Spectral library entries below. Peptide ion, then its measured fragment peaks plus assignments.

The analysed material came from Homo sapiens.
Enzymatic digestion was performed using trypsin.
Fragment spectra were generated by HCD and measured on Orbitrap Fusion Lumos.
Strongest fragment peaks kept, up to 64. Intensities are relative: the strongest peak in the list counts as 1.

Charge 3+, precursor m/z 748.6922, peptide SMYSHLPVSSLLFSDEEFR
110.07	0.202 immonium H;
120.07	0.058;
120.08	0.593 immonium F;
121.08	0.048;
129.10	0.159;
135.39	0.065;
136.08	0.324 immonium Y;
136.09	0.065;
143.08	0.135;
147.11	0.101;
173.13	0.070;
175.12	0.238 y1;
183.15	0.106 int LP-CO;
191.09	0.122 a2;
199.18	0.070;
200.10	0.136;
201.10	0.172;
211.15	0.120 int LP;
219.08	0.094 b2;
233.13	0.087;
233.16	0.080;
237.44	0.074;
260.20	0.109;
270.15	0.114;
276.17	0.087;
283.33	0.087;
290.13	0.122;
305.16	0.135 y2-NH3;
322.19	0.367 y2;
350.07	0.112;
435.13	0.082;
444.23	0.105;
451.24	0.188 y3;
505.11	0.130;
580.28	0.425 y4;
588.22	0.087 b5-H2O;
606.24	0.177 b5;
636.39	0.091;
640.18	0.204;
691.33	0.262 a6;
695.31	0.216 y5;
704.18	0.132;
719.32	0.927 b6;
782.34	0.903 y6;
879.42	0.099;
911.39	0.083 y7-H2O;
915.45	0.206 b8;
929.40	1.000 y7;
1042.48	0.420 y8;
1071.50	0.252 b10-H2O;
1089.50	0.118 b10;
1184.57	0.112 b11-H2O;
1202.60	0.152 b11;
1450.53	0.116
Confidence: secure, 99%